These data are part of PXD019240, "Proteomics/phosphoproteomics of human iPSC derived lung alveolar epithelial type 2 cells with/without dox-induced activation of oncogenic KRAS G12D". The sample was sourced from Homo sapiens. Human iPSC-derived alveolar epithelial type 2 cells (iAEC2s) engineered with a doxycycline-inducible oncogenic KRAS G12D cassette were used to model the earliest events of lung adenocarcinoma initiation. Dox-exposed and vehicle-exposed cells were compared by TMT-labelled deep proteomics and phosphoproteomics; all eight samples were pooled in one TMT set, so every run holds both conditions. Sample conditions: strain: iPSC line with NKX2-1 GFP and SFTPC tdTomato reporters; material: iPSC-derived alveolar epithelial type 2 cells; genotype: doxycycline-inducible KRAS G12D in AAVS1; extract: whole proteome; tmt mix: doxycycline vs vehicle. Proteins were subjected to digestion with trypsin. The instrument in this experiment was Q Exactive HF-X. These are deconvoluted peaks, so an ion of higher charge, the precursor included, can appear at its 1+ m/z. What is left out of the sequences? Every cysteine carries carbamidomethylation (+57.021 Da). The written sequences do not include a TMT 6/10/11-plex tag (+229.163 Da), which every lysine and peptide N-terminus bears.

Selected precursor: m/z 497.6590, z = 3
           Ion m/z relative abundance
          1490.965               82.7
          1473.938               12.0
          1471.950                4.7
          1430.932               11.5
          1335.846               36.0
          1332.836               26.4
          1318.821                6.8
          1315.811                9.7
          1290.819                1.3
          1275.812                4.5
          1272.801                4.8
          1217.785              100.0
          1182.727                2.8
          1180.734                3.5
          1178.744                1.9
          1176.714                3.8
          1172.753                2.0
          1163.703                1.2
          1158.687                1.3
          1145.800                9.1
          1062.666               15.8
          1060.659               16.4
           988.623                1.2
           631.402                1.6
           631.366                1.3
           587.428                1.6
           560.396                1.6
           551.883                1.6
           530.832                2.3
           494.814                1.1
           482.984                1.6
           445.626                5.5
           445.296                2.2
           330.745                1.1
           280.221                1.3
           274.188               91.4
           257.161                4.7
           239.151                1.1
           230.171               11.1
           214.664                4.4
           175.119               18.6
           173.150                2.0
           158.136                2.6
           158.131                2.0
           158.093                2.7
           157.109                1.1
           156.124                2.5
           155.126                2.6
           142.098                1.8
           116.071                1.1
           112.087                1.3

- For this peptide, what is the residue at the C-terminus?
  Arginine, symbol R.

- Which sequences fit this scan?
  KTGKDVR
Confidence in the match: fairly confident

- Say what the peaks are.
  112.087  immonium R-NH3
157.109  y1-H2O
158.093  y1-NH3
175.119  y1
230.171  tag ion
257.161  y2-NH3
274.188  y2
551.883  b4²⁺
587.428  b1
631.366  internal TGKD
1217.785  b5
1490.965  prec

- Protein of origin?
  Endoplasmic reticulum chaperone BiP (HSPA5, P11021), residues 273 to 279.

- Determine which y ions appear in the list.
  y1 and y2.

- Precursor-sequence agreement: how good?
  The calculated m/z comes out at 497.6589, for an error of +0.2 ppm.